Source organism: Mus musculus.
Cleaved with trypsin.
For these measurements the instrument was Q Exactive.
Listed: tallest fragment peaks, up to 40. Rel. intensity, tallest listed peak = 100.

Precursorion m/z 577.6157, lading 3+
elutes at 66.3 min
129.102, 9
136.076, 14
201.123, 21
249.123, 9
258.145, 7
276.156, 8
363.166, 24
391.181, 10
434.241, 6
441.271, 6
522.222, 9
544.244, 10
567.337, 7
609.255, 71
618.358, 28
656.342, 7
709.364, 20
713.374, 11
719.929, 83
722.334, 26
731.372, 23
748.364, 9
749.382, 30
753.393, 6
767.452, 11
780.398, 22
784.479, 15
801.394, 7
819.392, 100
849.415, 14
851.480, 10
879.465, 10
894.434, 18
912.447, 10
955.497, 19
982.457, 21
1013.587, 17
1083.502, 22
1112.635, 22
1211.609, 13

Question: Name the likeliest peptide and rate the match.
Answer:
1) DLYQKTYPISMDEK (99%)

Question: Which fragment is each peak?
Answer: y2 +EK = 276.156; y3 +D = 391.181; y4 +M = 522.222; y5 +S = 609.255; y6 +I = 722.334; y7 +P = 819.392; y8 +Y = 982.457; y9 +T = 1083.502; y10 +K = 1211.609; b6 = 749.382; b7 +Y = 912.447; y1-H2O = 129.102; y2-H2O = 258.145; b6-H2O = 731.372; b7-H2O = 894.434; a2 = 201.123; PISMD internal = 544.244; imm(Y) = 136.076

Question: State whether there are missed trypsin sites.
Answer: The sequence shows 1: after K5.

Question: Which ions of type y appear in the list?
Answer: y2, y3, y4, y5, y6, y7, y8, y9 and y10.